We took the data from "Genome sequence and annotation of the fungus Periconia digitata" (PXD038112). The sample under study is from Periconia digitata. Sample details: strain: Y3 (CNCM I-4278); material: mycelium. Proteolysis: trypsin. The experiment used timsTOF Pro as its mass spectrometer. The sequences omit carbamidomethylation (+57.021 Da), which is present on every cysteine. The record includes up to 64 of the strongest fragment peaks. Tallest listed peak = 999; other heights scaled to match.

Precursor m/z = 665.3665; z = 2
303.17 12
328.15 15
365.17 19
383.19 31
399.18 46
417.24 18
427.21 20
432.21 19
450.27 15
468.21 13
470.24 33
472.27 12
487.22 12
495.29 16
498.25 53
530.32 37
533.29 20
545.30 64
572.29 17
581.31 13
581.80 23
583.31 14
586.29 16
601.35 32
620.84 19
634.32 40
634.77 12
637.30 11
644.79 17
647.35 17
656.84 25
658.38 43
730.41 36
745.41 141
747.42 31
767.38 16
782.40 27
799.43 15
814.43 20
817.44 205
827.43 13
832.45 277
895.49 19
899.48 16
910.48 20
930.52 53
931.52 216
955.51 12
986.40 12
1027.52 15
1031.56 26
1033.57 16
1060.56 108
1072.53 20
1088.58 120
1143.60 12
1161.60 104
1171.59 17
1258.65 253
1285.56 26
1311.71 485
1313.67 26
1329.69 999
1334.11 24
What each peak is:
417.24  y4+
730.41  y7+ +EAI
817.44  y8+ +S
930.52  y9+ +I
1031.56  y10+ +T
1088.58  y11+ +G
601.35  y12++ +I
799.43  y8-H2O+
383.19  b4-NH3+
495.29  b5-H2O+
782.40  b8-H2O+
895.49  b9-H2O+
Rank 1: QIGTISEAIQAAK
Conf.: fairly confident
Calculated monoisotopic mass: 1328.7300 Da; Explained intensity: 14%; Cleavages seen: 7 of 12; From protein: Enolase (PDIGIT_LOCUS14994, A0A9W4XRQ3); Protein positions: 350-362; Species: Periconia digitata; Neutral mass: 1328.718 Da; Specificity: one end was not made by the enzyme; Order taken from the database: E7-I9, Q10-K13